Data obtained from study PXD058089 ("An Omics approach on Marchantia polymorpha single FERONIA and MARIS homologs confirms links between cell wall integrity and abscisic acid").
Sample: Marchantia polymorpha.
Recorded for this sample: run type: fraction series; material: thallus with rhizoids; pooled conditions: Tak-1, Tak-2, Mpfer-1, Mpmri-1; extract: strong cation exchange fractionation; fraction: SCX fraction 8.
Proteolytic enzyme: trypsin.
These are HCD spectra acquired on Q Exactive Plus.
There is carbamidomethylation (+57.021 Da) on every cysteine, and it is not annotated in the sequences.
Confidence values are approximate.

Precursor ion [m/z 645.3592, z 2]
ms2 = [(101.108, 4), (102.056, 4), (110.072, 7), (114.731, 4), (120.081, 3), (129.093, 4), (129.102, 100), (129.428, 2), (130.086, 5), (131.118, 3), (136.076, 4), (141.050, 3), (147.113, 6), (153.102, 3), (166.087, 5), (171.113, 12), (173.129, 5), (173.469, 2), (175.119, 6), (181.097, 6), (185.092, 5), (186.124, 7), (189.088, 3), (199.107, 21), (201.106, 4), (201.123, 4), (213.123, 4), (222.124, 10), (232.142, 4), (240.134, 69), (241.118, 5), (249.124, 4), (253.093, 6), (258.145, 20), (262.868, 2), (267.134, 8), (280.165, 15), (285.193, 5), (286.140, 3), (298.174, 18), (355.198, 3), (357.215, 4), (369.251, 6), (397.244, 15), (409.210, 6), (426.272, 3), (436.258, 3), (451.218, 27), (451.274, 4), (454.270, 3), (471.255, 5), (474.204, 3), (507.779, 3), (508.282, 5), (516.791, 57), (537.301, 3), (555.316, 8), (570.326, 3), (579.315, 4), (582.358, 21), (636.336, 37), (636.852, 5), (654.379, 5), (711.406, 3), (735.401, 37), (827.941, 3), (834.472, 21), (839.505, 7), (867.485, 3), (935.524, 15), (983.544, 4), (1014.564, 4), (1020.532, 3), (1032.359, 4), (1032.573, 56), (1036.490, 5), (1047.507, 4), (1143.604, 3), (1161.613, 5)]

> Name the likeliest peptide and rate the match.
KEPTVVGKPSTF
Confidence in the match: 99%
Competing matches: nothing close

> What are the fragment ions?
166.087 -> y1, 267.134 -> y2, 451.218 -> y4, 579.315 -> y5, 636.336 -> y6, 735.401 -> y7, 834.472 -> y8, 935.524 -> y9, 1032.573 -> y10, 516.791 -> y10^2, 1161.613 -> y11, 258.145 -> b2, 355.198 -> b3, 555.316 -> b5, 654.379 -> b6, 711.406 -> b7, 839.505 -> b8, 249.124 -> y2-H2O, 1014.564 -> y10-H2O, 508.282 -> y10-NH3^2, 1143.604 -> y11-H2O, 240.134 -> b2-H2O, 241.118 -> b2-NH3, 537.301 -> b5-H2O, 101.108 -> a1, 636.852 -> precursor-NH3^2, 171.113 -> int PT-CO, 173.129 -> int TV-CO, 181.097 -> int PT-H2O, 185.092 -> int PS, 186.124 -> int GK, 189.088 -> int ST, 199.107 -> int PT, 201.123 -> int TV, 280.165 -> int PTV-H2O, 285.193 -> int VGK, 286.140 -> int PST, 298.174 -> int PTV, 357.215 -> int TVVG, 397.244 -> int PTVV, 454.270 -> int PTVVG, 582.358 -> int PTVVGK, 102.056 -> Imm-E, 120.081 -> Imm-F

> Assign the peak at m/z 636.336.
Assignment for m/z 636.336: y6, i.e. the last 6 residues (GKPSTF), charge 1+.

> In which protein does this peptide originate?
phosphoglycolate phosphatase (Mp_1g26280, A0AAF6AUG4), residues 289 to 300; number of other genes with the same peptide: 1.

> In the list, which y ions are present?
y1, y2, y4, y5, y6, y7, y8, y9, y10 and y11.

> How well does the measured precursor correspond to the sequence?
Theory gives m/z 645.3586; the error is then +0.9 ppm.